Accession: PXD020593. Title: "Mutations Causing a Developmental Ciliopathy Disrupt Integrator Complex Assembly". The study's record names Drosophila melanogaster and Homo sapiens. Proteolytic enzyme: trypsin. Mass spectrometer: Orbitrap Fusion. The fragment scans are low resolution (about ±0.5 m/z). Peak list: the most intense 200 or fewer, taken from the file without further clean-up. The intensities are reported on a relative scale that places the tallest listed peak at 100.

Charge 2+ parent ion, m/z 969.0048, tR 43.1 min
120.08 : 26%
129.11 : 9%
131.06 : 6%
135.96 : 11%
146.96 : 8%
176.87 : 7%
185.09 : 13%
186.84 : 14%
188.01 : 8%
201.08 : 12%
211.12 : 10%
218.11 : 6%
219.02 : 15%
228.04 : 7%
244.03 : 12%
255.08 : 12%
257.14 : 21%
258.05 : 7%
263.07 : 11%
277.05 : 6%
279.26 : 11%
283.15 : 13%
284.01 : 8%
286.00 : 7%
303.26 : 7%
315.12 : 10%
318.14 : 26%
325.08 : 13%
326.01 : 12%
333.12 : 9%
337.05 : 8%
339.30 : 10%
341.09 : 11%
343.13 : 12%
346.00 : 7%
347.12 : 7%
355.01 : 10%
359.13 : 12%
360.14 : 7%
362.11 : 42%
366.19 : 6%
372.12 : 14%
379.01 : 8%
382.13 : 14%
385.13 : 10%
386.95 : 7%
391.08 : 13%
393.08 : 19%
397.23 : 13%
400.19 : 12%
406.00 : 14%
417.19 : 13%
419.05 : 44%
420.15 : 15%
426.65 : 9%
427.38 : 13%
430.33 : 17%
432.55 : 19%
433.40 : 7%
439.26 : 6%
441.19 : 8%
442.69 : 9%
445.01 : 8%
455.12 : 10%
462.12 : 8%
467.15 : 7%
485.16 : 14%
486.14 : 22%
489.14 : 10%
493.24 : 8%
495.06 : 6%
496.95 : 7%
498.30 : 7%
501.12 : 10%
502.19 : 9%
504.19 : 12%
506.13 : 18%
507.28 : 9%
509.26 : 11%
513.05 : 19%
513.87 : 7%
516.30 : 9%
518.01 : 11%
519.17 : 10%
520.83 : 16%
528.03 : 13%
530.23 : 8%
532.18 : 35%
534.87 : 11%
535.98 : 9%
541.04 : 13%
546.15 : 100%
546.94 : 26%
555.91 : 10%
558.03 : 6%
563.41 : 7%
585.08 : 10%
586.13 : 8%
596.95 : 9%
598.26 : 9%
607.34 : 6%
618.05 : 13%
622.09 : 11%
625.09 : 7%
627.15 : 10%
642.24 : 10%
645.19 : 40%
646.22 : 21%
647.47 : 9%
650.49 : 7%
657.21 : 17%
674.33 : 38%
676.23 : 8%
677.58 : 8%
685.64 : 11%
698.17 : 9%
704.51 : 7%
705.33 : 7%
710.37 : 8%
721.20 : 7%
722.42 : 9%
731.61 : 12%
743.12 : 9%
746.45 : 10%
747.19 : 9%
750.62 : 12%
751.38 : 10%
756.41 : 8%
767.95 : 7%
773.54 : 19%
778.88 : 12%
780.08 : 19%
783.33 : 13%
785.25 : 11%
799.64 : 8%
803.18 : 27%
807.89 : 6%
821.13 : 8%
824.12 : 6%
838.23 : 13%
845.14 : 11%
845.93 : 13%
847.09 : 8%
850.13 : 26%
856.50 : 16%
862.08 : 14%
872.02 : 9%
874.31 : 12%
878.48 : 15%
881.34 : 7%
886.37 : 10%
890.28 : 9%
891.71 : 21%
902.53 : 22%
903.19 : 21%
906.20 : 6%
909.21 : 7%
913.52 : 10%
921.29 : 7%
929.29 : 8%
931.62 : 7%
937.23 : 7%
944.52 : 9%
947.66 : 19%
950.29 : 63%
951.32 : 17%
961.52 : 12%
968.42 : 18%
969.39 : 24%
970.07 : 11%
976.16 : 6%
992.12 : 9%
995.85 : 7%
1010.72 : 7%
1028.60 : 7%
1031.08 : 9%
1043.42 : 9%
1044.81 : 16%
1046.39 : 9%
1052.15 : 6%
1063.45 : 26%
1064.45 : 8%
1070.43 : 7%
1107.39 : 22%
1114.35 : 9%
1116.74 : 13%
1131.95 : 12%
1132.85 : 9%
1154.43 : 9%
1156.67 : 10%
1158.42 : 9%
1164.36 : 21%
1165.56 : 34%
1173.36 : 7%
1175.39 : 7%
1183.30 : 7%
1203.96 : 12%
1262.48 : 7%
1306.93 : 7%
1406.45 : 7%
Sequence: DVFGLLQTIFEQPSSQK
P(correct): 99%
Modifications: none | Elemental formula: C88H137N21O28 | Calculated monoisotopic mass: 1935.9942 Da | Matched intensity: 23% | Protein match: Telomere-associated protein RIF1 (Rif1, Q9XZ34) | Organism: Drosophila melanogaster | Stretches of unproven order: D1-G4, P13-Q16
Ions assigned:
- y1, 146.96
- y5, 546.15
- y6, 674.33
- y7, 803.18
- y8, 950.29
- y9, 1063.45
- y10, 1164.36
- b4, 419.05
- b5, 532.18
- b6, 645.19
- b8, 874.31
- b6-H2O, 627.15
- b7-NH3, 756.41
- a4, 391.08
- a5, 504.19
- y3 or b3, 362.11
- imm(F), 120.08
- b4 M+1, 420.15
- b6 M+1, 646.22
- y8 M+1, 951.32
- y9 M+1, 1064.45